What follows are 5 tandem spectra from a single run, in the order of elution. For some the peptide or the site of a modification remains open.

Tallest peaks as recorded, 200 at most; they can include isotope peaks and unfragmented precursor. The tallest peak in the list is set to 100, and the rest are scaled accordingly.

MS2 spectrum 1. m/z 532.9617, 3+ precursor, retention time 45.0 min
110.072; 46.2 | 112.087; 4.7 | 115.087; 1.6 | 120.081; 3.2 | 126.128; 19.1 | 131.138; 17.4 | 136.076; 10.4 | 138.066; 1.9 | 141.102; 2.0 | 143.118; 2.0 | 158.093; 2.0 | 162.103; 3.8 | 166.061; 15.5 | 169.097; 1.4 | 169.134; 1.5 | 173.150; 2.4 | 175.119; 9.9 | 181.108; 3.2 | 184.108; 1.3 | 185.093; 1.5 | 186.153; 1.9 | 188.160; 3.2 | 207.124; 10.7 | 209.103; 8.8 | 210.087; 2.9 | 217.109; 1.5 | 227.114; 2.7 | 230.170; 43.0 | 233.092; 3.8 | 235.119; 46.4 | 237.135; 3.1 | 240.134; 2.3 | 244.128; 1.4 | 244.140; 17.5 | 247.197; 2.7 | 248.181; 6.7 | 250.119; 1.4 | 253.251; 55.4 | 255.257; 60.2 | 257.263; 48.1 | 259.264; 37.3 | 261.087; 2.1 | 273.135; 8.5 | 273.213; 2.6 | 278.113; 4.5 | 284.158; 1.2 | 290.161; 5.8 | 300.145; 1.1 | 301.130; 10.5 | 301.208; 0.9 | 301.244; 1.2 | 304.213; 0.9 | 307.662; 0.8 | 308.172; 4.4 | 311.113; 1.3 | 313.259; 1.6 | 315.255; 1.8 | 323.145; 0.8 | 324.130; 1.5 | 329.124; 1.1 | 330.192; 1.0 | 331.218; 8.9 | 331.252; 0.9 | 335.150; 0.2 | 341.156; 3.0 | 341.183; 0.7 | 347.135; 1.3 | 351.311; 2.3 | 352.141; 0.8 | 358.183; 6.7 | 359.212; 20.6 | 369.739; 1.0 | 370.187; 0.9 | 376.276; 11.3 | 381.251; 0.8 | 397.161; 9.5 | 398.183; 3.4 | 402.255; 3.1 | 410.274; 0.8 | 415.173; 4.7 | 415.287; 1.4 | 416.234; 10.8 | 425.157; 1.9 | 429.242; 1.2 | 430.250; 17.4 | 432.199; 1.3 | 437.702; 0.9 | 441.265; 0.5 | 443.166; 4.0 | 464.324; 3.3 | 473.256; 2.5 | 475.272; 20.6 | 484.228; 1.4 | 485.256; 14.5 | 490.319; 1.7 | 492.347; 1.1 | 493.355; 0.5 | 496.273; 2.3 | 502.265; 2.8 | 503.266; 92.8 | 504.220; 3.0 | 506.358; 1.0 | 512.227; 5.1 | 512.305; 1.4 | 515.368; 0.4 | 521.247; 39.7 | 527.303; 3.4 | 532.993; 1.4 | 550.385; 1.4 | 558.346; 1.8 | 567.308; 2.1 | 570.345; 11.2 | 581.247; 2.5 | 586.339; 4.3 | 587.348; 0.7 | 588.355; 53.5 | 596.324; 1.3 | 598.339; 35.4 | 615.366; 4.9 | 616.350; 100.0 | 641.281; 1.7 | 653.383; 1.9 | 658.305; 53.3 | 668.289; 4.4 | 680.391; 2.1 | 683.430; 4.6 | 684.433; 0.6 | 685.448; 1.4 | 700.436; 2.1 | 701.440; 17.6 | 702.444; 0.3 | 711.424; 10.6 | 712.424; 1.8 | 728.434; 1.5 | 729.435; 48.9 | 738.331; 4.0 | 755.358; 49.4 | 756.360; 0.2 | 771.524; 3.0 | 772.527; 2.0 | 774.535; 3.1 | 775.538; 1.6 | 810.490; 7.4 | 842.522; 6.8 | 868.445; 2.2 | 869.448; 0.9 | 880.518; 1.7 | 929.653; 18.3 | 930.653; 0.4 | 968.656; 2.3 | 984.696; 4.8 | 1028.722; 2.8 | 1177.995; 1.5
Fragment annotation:
mz,ion
110.072,imm H
112.087,imm R-NH3
126.128,tag reporter
131.138,tag reporter
136.076,imm Y
158.093,y1-NH3
175.119,y1
207.124,int PH-CO
227.114,y2-NH3
230.170,cleaved tag
235.119,int PH
244.140,y2
250.119,int YN-CO
273.135,int HY-CO
278.113,int YN
301.130,int HY
329.124,int YNS[-18.0106]-H2O
331.218,a1
341.156,y3-NH3
347.135,int YNS[-18.0106]
358.183,y3
359.212,b1
398.183,int PHY
415.173,int HYN
416.234,b2
475.272,a3
485.256,b3-H2O
503.266,b3
504.220,y4-NH3
512.227,int PHYN
521.247,y4
581.247,int PHYNS[-18.0106]
588.355,a4
598.339,b4-H2O
616.350,b4
641.281,y5-NH3
658.305,y5
701.440,a5
702.444,a5 13C
711.424,b5-H2O
712.424,b5-H2O 13C
729.435,b5
738.331,y6-NH3
755.358,y6
756.360,y6 13C
842.522,b6
868.445,y7
869.448,y7 13C
Candidate sequences:
1. [+229.1629]-EGSLLLPHYNS[-18.0106]R, probability 0.45
2. [+229.1629]-EGSILLPHYNS[-18.0106]R, probability 0.45

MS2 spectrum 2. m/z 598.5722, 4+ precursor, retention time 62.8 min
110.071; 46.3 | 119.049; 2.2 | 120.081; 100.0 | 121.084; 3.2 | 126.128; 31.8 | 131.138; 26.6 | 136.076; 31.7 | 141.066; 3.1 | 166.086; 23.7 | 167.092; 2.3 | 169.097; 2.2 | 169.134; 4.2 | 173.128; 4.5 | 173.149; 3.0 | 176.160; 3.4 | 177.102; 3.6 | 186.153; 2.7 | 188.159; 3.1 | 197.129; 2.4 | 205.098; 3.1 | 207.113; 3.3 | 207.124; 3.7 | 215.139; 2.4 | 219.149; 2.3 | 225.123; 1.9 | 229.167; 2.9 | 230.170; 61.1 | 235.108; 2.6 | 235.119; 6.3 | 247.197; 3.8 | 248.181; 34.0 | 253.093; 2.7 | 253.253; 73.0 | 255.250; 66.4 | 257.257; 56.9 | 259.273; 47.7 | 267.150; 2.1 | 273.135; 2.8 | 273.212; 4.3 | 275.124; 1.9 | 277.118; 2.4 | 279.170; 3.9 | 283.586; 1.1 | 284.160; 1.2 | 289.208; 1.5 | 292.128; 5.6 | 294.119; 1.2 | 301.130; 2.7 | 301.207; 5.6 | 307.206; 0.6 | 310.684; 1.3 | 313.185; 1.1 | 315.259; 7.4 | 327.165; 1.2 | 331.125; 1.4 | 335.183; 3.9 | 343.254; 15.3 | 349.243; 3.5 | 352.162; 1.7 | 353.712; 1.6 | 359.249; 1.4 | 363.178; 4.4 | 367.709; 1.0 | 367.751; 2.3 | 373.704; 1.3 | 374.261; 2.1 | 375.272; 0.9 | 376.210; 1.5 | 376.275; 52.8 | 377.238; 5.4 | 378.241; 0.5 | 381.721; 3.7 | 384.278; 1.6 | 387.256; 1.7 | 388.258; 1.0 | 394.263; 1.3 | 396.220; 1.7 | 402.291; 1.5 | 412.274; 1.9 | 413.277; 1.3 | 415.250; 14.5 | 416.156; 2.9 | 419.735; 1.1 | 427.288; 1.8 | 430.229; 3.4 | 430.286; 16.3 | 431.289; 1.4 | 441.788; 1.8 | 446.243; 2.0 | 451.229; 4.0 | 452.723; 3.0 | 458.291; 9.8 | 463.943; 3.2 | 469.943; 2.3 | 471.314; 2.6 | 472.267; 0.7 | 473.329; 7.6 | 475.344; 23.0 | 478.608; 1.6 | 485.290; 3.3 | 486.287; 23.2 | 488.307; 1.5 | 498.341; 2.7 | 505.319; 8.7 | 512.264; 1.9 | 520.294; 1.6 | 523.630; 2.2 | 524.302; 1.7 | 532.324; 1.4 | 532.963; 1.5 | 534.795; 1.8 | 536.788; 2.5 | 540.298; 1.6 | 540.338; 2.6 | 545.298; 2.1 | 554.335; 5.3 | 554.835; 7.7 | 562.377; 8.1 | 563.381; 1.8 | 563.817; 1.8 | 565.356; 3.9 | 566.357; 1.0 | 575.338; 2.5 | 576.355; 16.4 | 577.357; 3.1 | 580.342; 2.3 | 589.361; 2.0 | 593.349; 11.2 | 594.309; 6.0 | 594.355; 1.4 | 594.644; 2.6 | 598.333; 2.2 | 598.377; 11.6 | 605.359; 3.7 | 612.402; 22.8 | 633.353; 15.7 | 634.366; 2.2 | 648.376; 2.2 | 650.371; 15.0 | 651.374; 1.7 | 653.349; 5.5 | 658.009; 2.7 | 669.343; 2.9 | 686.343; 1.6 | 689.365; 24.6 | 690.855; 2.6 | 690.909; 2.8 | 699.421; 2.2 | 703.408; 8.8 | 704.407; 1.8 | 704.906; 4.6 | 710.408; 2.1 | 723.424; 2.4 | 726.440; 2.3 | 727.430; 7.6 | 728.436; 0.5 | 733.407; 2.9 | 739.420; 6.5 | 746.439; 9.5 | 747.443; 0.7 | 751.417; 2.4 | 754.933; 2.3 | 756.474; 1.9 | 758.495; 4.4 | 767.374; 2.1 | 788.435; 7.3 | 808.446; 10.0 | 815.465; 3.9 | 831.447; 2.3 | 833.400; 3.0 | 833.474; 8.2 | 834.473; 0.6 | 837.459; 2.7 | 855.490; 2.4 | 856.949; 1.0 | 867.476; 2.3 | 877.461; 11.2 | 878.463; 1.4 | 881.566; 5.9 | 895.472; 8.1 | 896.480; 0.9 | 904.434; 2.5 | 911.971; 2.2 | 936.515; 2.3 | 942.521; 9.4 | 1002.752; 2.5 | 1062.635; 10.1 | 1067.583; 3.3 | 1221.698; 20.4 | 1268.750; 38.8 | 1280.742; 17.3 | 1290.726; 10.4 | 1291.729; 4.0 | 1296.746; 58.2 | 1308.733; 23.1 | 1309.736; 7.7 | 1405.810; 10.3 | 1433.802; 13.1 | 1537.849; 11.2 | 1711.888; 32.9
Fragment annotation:
mz,ion
110.071,imm H
120.081,imm F
121.084,imm F 13C
126.128,tag reporter
131.138,tag reporter
136.076,imm Y
230.170,cleaved tag
292.128,int SGF
315.259,a1
331.125,int SQD
343.254,b1
352.162,int GFF
359.249,y1-NH3
376.275,y1
402.291,a2
412.274,b2-H2O
419.735,y5-NH3(2+)
430.286,b2
431.289,b2 13C
475.344,y2
536.788,y7-NH3(2+)
545.298,y7(2+)
565.356,a3
566.357,a3 13C
575.338,b3-H2O
593.349,b3
594.355,b3 13C
612.402,y3
650.371,b4
651.374,b4 13C
690.855,y10(2+)
710.408,y4-NH3
723.424,a5
727.430,y4
728.436,y4 13C
733.407,b5-H2O
751.417,b5
808.446,b6
855.490,y5
867.476,a7
877.461,b7-H2O
878.463,b7-H2O 13C
895.472,b7
896.480,b7 13C
942.521,y6
Candidate sequences:
1. [+229.1629]-ISYGTGSISGFFSQDHVK[+229.1629] isolated at M+3, probability 0.99

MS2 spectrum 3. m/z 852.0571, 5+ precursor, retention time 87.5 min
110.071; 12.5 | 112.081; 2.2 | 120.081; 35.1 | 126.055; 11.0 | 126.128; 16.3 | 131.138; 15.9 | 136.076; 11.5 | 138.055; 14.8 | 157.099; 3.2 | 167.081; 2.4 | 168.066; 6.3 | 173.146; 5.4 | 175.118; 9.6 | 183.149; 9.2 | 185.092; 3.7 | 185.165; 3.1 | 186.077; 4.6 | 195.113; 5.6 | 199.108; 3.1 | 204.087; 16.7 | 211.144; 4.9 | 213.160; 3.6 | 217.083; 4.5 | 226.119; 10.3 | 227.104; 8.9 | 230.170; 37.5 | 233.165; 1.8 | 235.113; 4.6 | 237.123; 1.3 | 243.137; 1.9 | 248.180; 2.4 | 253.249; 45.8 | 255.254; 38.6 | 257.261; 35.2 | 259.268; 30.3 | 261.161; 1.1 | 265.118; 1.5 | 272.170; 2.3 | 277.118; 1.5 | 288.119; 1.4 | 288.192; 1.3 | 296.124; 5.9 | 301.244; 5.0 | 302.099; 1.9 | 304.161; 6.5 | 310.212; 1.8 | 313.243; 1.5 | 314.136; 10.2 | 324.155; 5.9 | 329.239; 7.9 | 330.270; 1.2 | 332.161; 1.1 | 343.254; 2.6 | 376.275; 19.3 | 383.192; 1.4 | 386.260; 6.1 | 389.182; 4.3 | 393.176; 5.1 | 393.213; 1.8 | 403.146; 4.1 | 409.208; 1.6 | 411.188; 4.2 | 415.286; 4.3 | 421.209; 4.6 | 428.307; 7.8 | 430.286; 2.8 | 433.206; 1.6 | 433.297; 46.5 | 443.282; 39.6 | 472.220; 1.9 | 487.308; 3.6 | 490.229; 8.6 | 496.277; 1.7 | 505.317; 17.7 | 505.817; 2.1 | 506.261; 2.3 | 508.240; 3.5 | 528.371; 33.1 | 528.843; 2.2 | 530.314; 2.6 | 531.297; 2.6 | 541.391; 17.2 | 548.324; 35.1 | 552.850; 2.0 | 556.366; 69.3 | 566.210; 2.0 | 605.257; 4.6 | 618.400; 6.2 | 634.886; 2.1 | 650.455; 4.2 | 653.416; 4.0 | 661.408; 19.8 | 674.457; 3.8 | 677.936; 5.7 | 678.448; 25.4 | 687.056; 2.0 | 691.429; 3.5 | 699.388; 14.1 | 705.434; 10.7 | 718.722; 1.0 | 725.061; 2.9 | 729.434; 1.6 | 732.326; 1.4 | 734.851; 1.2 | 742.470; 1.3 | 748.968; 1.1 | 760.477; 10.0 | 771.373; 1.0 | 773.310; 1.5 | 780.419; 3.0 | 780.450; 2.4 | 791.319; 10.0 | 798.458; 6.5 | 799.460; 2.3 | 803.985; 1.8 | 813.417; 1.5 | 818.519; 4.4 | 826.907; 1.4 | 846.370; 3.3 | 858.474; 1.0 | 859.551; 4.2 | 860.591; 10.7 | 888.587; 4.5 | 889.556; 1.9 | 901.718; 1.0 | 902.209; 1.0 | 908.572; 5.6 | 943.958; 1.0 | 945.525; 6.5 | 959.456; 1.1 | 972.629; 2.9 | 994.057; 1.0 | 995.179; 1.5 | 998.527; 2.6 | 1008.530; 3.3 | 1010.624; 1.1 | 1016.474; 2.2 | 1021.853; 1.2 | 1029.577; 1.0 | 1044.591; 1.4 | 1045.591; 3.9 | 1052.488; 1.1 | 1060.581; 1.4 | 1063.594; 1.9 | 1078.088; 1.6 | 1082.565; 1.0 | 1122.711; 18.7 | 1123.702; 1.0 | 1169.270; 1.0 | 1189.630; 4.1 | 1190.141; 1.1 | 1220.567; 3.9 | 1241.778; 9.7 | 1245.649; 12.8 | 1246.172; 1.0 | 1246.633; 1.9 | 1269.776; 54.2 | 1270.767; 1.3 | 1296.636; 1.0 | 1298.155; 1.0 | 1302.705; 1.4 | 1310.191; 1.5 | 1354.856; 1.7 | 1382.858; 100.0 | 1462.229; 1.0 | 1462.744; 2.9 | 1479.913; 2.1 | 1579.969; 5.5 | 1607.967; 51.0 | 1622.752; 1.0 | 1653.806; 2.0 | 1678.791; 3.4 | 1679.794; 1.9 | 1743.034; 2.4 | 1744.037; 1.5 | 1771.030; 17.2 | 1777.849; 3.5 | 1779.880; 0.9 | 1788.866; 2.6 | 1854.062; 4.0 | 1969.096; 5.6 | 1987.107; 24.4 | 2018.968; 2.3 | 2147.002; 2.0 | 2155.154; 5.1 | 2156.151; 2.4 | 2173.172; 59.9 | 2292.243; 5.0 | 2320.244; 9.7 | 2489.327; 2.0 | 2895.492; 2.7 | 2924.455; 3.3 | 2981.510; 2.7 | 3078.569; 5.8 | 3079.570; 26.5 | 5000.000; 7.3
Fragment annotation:
mz,ion
120.081,imm F
126.128,tag reporter
131.138,tag reporter
136.076,imm Y
175.118,y1
230.170,cleaved tag
301.244,a1
304.161,y2
329.239,b1
386.260,b2
415.286,a3
433.206,y3
443.282,b3
528.371,a4
556.366,b4
653.416,b5
1045.591,b9-H2O
1063.594,b9
1082.565,y6
1169.270,y25(3+)
1310.191,y17(2+)
1678.791,y11
1679.794,y11 13C
1777.849,y12
2895.492,y19
3079.570,y21
Candidate sequences:
1. [+229.1629]-VGGIPPPESLPSFEEIK[+229.1629]EIVGFNDYYK[+229.1629]EEER isolated at M+1, probability 0.90

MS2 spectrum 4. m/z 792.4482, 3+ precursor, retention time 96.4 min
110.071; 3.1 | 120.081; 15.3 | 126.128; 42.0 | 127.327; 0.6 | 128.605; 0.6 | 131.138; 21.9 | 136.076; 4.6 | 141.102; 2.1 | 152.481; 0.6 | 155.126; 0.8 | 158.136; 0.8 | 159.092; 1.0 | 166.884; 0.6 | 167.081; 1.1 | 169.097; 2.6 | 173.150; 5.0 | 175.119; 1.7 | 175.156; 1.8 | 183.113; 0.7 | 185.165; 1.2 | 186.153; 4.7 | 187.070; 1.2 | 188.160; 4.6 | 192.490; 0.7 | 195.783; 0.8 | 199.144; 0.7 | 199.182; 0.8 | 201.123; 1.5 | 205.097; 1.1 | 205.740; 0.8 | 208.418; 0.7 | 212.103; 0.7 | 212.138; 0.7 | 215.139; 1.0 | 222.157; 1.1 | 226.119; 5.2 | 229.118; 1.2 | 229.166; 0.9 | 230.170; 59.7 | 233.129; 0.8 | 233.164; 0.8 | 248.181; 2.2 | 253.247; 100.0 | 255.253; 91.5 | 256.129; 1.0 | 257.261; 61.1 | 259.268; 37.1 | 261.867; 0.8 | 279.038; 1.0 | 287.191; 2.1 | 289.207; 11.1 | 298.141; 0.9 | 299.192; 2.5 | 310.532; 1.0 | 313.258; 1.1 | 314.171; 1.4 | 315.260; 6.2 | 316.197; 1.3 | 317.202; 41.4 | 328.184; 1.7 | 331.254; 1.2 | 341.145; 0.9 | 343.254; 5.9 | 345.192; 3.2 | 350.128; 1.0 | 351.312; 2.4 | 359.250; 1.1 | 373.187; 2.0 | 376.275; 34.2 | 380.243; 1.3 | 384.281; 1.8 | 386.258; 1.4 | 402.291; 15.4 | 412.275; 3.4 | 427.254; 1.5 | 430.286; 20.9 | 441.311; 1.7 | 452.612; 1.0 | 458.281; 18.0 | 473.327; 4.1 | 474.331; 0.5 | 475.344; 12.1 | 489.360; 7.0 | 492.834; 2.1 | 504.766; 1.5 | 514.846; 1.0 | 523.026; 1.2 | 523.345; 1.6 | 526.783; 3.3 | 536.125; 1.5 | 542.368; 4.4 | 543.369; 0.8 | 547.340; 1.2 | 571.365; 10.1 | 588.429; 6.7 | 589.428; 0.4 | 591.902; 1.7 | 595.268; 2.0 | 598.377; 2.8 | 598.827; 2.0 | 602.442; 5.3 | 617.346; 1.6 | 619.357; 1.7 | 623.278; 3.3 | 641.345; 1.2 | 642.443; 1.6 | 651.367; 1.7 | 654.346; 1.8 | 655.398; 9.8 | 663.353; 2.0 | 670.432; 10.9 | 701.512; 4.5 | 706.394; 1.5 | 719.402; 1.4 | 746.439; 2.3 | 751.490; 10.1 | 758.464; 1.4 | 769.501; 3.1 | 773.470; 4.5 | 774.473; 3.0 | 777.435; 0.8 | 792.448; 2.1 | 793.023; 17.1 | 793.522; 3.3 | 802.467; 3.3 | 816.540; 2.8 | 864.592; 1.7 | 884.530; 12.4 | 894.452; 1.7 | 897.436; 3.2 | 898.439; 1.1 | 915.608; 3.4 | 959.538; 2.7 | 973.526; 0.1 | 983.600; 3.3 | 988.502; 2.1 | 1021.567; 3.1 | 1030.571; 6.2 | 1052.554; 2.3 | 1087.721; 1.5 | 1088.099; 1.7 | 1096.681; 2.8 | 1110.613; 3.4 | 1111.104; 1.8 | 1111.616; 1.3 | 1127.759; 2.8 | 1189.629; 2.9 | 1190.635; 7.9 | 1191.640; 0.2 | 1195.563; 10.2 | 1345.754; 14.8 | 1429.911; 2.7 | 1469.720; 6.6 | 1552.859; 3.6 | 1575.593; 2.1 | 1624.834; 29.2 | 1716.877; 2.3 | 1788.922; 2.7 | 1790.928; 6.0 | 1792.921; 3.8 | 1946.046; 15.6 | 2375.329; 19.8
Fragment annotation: none
Candidate sequences: no peptide assigned

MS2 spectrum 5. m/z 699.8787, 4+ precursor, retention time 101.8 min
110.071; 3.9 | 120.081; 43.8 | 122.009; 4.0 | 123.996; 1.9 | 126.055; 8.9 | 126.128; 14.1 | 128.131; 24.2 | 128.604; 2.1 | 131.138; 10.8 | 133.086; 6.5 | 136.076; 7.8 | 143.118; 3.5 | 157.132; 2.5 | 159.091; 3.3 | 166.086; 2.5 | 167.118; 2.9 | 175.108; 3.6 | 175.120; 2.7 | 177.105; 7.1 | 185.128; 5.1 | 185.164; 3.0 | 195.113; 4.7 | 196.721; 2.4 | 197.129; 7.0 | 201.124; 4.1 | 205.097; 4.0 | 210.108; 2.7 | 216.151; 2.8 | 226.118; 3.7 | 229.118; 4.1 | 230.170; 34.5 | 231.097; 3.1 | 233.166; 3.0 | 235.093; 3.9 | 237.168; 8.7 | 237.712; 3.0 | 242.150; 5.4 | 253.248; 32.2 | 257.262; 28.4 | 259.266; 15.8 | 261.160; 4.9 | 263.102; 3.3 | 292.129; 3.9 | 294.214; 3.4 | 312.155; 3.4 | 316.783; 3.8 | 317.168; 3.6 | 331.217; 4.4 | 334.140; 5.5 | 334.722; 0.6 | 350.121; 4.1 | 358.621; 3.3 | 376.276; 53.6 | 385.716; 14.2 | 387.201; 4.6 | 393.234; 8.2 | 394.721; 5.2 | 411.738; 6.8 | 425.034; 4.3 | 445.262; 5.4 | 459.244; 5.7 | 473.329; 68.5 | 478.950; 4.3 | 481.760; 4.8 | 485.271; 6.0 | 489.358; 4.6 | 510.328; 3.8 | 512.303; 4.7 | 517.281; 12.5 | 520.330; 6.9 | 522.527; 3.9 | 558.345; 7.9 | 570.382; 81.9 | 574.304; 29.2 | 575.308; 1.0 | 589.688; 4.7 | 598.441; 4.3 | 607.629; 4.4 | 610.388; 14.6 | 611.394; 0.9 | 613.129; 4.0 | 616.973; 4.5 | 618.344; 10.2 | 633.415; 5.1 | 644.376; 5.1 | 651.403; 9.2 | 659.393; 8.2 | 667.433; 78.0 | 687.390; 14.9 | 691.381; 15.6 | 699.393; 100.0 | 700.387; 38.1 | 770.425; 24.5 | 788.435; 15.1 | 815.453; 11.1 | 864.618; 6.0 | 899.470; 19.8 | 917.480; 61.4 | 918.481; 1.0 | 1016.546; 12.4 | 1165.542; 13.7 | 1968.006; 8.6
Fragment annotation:
mz,ion
120.081,imm F
126.128,tag reporter
128.131,tag reporter
131.138,tag reporter
157.132,int IA-CO
167.118,int PP-CO
185.128,int IA
195.113,int PP
201.124,int LS
205.097,int GF
229.118,int EV
230.170,cleaved tag
231.097,int TE
233.166,int FI-CO
237.168,y2(2+)
261.160,int FI
263.102,int FD
292.129,int SGF
331.217,b1
334.140,int AFD
350.121,int C[+45.9877]LS
376.276,y1
473.329,y2
517.281,b3
570.382,y3
574.304,b4
575.308,b4 13C
659.393,a5
667.433,y4
687.390,b5
770.425,b6-H2O
788.435,b6
899.470,b7-H2O
917.480,b7
918.481,b7 13C
1016.546,b8
1165.542,b9
Candidate sequences:
1. [+229.1629]-TGEGITEVC[+45.9877]LSGFIAFDIPPPK[+229.1629] isolated at M+1, probability 0.90

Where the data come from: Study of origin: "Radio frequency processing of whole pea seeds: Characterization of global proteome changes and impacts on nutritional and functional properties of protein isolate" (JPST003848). The sample analysed here came from Lathyrus oleraceus subsp. oleraceus. Experimental condition: material: seed protein isolate. For digestion, trypsin was used. MS used: Q Exactive.